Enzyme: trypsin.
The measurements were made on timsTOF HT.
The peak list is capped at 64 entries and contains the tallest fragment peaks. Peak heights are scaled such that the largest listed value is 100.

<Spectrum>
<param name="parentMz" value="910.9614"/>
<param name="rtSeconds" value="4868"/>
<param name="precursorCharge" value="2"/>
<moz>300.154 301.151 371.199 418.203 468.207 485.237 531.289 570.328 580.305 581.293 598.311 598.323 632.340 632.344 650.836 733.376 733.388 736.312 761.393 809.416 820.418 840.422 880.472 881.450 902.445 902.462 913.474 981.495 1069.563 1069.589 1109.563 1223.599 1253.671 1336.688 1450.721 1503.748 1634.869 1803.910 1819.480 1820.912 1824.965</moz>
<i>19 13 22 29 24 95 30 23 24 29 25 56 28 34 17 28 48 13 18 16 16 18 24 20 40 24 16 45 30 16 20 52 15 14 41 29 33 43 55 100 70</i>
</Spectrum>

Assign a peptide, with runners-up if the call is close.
{"DALANLNQTFTTLENR": "near certain"}

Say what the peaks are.
300.154 [b3], 371.199 [b4], 418.203 [y3], 468.207 [b5-NH3], 485.237 [b5], 531.289 [y4], 570.328 [a6], 580.305 [b6-H2O], 581.293 [b6-NH3], 598.323 [b6], 632.340 [y5], 733.388 [y6], 761.393 [y13++], 809.416 [y14-NH3++], 840.422 [b8], 902.445 [precursor-NH3++], 981.495 [y8], 1109.563 [y9], 1223.599 [y10], 1336.688 [y11], 1450.721 [y12], 1503.748 [y13-H2O], 1634.869 [y14], 1820.912 [precursor]

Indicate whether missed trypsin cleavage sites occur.
No site was missed.